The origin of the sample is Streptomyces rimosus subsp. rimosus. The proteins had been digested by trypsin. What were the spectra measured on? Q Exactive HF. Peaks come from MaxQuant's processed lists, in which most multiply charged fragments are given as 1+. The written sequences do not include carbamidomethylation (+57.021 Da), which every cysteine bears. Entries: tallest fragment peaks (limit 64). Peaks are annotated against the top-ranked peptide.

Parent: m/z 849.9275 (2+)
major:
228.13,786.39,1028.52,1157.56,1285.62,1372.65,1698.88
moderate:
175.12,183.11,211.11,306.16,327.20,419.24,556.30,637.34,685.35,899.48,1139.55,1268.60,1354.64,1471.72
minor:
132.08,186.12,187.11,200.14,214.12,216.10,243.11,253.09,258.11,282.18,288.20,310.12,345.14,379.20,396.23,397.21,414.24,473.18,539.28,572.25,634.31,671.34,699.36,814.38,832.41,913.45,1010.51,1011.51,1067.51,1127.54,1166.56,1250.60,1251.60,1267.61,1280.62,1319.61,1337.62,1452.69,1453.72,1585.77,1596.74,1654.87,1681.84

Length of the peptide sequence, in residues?
Its length is 14 residues.

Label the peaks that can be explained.
y1+ +R: 175.12
y2+ +M: 306.16
y3+ +L: 419.24
y4+ +H: 556.30
y5+ +E: 685.35
y6+ +T: 786.39
y7+ +L: 899.48
y8+ +E: 1028.52
y9+ +E: 1157.56
y10+ +Q: 1285.62
y11+ +S: 1372.65
y12+ +V: 1471.72
y13+ +N: 1585.77
b2+ +LN: 228.13
b3+ +V: 327.20
b4+ +S: 414.24
b6+ +QE: 671.34
b11+: 1280.62
y4-NH3+: 539.28
y8-H2O+: 1010.51
y9-H2O+: 1139.55
y10-H2O+: 1267.61
y10-NH3+: 1268.60
y10-H2O++: 634.31
y11-H2O+: 1354.64
y12-H2O+: 1453.72
b2-NH3+: 211.11
b4-H2O+: 396.23
b4-NH3+: 397.21
a2+: 200.14
int NV-CO: 186.12
int VS: 187.11
int NV: 214.12
int SQ: 216.10
int QE: 258.11
int SQE: 345.14

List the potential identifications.
LNVSQEELTEHLMR 99%